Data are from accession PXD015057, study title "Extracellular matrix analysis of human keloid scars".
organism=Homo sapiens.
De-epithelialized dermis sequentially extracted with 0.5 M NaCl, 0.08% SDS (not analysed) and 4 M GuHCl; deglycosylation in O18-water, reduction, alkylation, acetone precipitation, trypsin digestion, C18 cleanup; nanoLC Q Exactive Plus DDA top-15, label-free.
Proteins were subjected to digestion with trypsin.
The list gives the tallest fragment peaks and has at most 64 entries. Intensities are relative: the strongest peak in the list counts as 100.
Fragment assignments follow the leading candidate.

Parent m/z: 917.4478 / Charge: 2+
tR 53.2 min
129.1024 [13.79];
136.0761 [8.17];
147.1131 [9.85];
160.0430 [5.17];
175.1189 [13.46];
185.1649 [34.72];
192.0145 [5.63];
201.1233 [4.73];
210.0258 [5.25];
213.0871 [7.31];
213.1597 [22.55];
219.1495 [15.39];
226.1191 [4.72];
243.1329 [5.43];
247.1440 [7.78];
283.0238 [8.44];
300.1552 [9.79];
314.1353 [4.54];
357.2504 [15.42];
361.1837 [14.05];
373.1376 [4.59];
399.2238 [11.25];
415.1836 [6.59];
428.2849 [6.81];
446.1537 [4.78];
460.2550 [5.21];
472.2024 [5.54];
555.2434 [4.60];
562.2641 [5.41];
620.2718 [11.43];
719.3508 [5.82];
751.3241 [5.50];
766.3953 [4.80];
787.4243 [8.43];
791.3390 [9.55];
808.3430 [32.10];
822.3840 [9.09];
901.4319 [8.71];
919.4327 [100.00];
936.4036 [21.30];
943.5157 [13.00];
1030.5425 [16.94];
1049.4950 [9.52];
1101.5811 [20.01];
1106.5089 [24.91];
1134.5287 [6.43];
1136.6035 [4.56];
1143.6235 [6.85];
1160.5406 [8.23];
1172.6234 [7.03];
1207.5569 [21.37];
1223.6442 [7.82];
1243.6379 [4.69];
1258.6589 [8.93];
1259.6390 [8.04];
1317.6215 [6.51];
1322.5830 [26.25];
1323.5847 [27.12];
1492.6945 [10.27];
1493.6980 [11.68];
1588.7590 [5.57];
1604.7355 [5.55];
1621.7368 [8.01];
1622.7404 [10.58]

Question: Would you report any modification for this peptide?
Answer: Yes, it carries carbamidomethylation on C13.

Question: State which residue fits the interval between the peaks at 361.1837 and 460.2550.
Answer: The interval measures 99.0713 and matches valine (V), residue mass 99.0684.

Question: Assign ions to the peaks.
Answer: 175.1189 (y1 +R) | 361.1837 (y3 +GE) | 460.2550 (y4 +V) | 751.3241 (y6 +MC[Carbamidomethyl]) | 808.3430 (y7 +G) | 936.4036 (y8 +Q) | 1049.4950 (y9 +L) | 1106.5089 (y10 +G) | 1207.5569 (y11 +T) | 1322.5830 (y12 +D) | 1492.6945 (y14 +GL) | 1621.7368 (y15 +E) | 213.1597 (b2 +VI) | 399.2238 (b4 +EG) | 185.1649 (a2) | 300.1552 (internal IEG) | 415.1836 (internal EGLD) | 1323.5847 (y12 iso1) | 1493.6980 (y14 iso1) | 1622.7404 (y15 iso1)

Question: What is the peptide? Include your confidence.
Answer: VIEGLDTGLQGMC[Carbamidomethyl]VGER
Assignment confidence: confident, 99%